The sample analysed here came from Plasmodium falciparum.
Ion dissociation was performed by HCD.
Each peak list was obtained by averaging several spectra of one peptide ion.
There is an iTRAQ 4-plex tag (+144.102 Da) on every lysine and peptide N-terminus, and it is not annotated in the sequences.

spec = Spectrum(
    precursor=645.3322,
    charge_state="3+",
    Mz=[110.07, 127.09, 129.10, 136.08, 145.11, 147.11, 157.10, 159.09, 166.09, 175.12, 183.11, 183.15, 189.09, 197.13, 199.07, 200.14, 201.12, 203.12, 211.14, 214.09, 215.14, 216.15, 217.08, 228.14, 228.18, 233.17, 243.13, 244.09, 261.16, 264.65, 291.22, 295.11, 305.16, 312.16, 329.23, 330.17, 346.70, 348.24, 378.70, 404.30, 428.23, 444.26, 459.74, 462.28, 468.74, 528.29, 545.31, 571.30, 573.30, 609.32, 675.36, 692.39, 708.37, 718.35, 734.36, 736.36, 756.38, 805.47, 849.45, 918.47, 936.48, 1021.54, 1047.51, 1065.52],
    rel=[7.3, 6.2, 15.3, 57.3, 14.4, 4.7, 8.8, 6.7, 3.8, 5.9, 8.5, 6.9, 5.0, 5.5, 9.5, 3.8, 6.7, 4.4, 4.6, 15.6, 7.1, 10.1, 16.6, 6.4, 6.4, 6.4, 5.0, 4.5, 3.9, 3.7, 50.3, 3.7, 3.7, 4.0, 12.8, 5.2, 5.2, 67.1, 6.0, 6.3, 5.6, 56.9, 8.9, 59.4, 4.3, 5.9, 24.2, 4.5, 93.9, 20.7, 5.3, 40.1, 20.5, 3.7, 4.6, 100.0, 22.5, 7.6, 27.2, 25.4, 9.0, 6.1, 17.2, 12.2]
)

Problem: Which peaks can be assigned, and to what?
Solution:
immonium Y: 136.08
cleaved tag: 145.11
internal IS-H2O: 183.11
internal SE-CO: 189.09
internal SE-H2O: 199.07
internal IS: 201.12
internal EI-CO: 215.14
b1+: 216.15
internal SE: 217.08
internal IF-CO: 233.17
internal EI: 243.13
internal IF: 261.16
y1+: 291.22
internal FM(+15.99): 295.11
y4++: 305.16
internal ISE-H2O: 312.16
b2+: 329.23
internal ISE: 330.17
y5-CH4SO++: 346.70
y2+: 348.24
y5++: 378.70
b3+: 444.26
y3+: 462.28
a4+: 545.31
b4+: 573.30
y4+: 609.32
y5-CH4SO+: 692.39
a5+: 708.37
b5-H2O+: 718.35
b5+: 736.36
y5+: 756.38
y6-CH4SO+: 805.47
b6+: 849.45
b7-H2O+: 918.47
b7+: 936.48
y8-CH4SO+: 1021.54
b8-H2O+: 1047.51
b8+: 1065.52

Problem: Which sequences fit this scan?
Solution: AIDEYISEIFM(+15.99)NGK - 0.99

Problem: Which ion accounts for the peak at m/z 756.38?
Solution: At m/z 756.38 the ion is y5+, which denotes the last 5 residues (FMNGK), charge 1+.